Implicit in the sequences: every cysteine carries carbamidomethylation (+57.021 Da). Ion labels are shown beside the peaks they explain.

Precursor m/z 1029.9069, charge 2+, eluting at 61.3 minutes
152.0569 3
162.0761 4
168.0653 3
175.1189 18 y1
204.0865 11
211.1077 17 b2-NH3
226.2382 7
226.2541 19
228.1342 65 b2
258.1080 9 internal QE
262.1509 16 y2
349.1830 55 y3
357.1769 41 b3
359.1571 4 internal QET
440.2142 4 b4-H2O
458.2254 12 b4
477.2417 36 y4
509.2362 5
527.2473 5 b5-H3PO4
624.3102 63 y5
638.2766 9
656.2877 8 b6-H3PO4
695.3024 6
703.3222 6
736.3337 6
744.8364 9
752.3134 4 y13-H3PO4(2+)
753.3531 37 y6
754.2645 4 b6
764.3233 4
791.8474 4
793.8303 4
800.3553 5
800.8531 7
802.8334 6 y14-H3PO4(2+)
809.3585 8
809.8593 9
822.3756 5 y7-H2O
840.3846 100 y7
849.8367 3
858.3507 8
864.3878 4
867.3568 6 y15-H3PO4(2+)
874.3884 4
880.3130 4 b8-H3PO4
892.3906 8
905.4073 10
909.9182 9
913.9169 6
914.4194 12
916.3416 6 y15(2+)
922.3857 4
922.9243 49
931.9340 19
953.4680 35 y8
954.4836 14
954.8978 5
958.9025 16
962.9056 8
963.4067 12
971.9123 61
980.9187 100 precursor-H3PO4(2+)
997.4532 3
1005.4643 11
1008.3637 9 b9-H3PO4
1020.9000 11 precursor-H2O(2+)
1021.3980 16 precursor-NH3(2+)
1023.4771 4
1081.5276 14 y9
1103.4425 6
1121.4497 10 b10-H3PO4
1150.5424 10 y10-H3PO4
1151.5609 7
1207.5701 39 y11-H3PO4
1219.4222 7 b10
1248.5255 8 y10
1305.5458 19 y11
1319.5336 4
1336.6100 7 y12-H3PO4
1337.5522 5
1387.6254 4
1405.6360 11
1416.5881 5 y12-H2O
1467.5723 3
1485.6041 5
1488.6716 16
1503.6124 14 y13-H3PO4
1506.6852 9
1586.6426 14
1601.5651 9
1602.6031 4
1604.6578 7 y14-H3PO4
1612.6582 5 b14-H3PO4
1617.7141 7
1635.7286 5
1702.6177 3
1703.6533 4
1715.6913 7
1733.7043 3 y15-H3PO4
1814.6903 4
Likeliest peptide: VQETS[+79.9663]EGS[+79.9663]QLSEFQSSR
Probability correct: 0.99
Modifications: phosphorylation on S5 and phosphorylation on S8
Theoretical neutral mass: 2057.7980 Da
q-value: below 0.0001
Observed mass: 2057.799 Da

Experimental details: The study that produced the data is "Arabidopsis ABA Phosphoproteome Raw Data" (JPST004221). Species: Arabidopsis thaliana. Experimental condition: strain: Col-0; genotype: wild type; material: root; treatment: abscisic acid (ABA); dose: 50 µM; time: 0 min; extract: phosphopeptide enrichment (HAMMOC). Digestion enzyme: trypsin. Instrument = Q Exactive; fragmentation = HCD.